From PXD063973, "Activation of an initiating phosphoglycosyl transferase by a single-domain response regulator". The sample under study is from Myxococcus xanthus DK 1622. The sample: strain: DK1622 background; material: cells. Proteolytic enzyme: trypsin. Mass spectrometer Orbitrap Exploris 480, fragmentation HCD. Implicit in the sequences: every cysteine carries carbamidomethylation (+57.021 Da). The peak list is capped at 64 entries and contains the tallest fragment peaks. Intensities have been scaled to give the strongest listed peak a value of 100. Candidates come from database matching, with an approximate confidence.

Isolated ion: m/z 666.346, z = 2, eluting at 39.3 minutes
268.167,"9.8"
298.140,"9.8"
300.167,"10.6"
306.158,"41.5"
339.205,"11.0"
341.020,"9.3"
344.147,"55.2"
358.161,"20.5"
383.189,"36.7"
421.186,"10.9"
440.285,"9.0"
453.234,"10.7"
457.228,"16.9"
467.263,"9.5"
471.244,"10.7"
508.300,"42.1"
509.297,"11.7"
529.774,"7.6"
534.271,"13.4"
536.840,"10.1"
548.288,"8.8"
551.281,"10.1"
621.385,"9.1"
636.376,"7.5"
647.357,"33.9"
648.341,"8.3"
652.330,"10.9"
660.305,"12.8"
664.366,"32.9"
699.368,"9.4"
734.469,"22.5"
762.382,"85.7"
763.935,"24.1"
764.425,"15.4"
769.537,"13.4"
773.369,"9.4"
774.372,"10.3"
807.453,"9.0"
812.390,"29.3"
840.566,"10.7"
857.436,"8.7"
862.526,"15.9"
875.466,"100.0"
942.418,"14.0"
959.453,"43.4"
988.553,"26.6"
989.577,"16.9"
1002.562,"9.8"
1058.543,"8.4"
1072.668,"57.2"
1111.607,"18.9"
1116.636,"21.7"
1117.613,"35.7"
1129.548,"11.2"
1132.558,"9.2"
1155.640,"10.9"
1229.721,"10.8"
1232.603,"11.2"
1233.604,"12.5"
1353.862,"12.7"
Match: VDELLDLLDMR (confident)
Intensity explained: 37% | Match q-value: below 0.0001 | From protein: Sodium ABC tranporter ATP-binding protein NatA (natA, Q1CXC9) | Neutral mass: 1330.677 Da | Residues whose order the peaks leave open: D2-E3, M10-R11
Interpreted peaks:
268.167,"9.8" ?
298.140,"9.8" ?
300.167,"10.6" ?
306.158,"41.5" y2+
339.205,"11.0" ?
341.020,"9.3" ?
344.147,"55.2" b3+
358.161,"20.5" int(DEL)
383.189,"36.7" ?
421.186,"10.9" y3+
440.285,"9.0" ?
453.234,"10.7" ?
457.228,"16.9" b4+
467.263,"9.5" ?
471.244,"10.7" int(DELL)
508.300,"42.1" ?
509.297,"11.7" ?
529.774,"7.6" ?
534.271,"13.4" y4+
536.840,"10.1" ?
548.288,"8.8" ?
551.281,"10.1" ?
621.385,"9.1" ?
636.376,"7.5" ?
647.357,"33.9" y5+
648.341,"8.3" ?
652.330,"10.9" ?
660.305,"12.8" ?
664.366,"32.9" ?
699.368,"9.4" ?
734.469,"22.5" ?
762.382,"85.7" y6+
763.935,"24.1" ?
764.425,"15.4" ?
769.537,"13.4" ?
773.369,"9.4" ?
774.372,"10.3" ?
807.453,"9.0" ?
812.390,"29.3" ?
840.566,"10.7" ?
857.436,"8.7" ?
862.526,"15.9" ?
875.466,"100.0" y7+
942.418,"14.0" ?
959.453,"43.4" ?
988.553,"26.6" y8+
989.577,"16.9" ?
1002.562,"9.8" ?
1058.543,"8.4" ?
1072.668,"57.2" ?
1111.607,"18.9" ?
1116.636,"21.7" ?
1117.613,"35.7" ?
1129.548,"11.2" ?
1132.558,"9.2" ?
1155.640,"10.9" ?
1229.721,"10.8" ?
1232.603,"11.2" y10+
1233.604,"12.5" y10+ M+1
1353.862,"12.7" ?
Probably co-isolated: VYPGLDPALPLQLLPHVR/3 at m/z 666.72, with 508.300 [y4+]; 621.385 [y5+]; 734.469 [y6+]; 862.526 [y7+]; 1072.668 [y9+]